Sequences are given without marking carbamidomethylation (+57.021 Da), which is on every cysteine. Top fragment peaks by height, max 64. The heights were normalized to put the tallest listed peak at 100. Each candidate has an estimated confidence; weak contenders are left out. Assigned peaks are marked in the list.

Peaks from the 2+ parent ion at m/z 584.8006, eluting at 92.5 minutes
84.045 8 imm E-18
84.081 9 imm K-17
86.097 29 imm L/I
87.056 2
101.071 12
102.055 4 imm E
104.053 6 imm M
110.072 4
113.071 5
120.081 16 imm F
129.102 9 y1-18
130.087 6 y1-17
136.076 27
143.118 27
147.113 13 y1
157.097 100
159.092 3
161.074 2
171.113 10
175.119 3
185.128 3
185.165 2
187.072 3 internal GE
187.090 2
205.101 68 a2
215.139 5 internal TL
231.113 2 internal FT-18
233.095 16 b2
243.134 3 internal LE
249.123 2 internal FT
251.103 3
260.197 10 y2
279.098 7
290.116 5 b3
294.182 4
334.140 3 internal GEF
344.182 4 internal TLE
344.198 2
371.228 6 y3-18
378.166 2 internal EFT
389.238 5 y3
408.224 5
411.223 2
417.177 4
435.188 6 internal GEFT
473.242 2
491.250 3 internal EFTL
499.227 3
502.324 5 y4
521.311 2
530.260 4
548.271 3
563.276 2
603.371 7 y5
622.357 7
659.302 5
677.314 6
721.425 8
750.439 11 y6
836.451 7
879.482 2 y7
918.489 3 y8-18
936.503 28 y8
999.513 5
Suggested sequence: TMGEFTLEIK 0.99
Mods: none
Molecular formula: C52H85N11O17S
Monoisotopic mass: 1167.5846 Da
Precursor error: +1.8 ppm
Bond coverage: 8 of 9
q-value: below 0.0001
Organism: Dicentrarchus labrax
Neutral mass: 1167.587 Da
Probable second peptide in the scan: AVYDVTLNFK/2 at m/z 585.31, with 171.113 [b2]; 294.182 [y2]; 408.224 [y3]; 521.311 [y4]; 548.271 [b5]; 622.357 [y5]; 721.425 [y6]; 836.451 [y7]; 999.513 [y8]

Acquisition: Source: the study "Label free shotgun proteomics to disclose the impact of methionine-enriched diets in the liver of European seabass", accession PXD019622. Biological source: Dicentrarchus labrax. Experimental condition: material: liver; time: 85 days of feeding. The digesting enzyme was trypsin. Acquired on Q Exactive.